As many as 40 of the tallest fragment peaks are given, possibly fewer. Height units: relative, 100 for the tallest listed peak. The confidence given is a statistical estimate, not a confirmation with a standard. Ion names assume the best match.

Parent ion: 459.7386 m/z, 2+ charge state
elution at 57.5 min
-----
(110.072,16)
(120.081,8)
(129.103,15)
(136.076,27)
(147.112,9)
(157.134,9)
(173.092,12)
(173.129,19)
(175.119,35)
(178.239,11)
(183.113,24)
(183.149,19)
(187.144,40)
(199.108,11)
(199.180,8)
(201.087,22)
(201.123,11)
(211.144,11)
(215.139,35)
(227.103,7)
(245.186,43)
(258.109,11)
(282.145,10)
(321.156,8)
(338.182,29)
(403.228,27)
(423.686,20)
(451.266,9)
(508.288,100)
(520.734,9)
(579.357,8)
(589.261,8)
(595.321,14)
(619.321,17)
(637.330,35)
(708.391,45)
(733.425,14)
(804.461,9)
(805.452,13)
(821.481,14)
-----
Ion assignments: y1 +R (175.12) | y2 +Y (338.18) | y3 +L (451.27) | y4 +G (508.29) | y5 +E (637.33) | b3 +[-17.0265]-QVA (282.15) | y2-NH3 (321.16) | y5-H2O (619.32) | a2 (183.11) | internal-AEG (258.11) | imm. Y (136.08)
Best candidate: [-17.0265]-QVAEGLYR, probability 99%
Modified residues: cyclisation to pyroglutamate on the N-terminus | Precursor mass error: +2.1 ppm | Share of listed intensity explained: 39% | Cleavages seen: 5 of 7 | Observed mass: 917.463 Da

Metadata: The sample originates from Moorella thermoacetica ATCC 39073. Experimental condition: strain: ATCC 39073. For digestion, trypsin was used. Instrument: Orbitrap Fusion Lumos (fragmentation by HCD).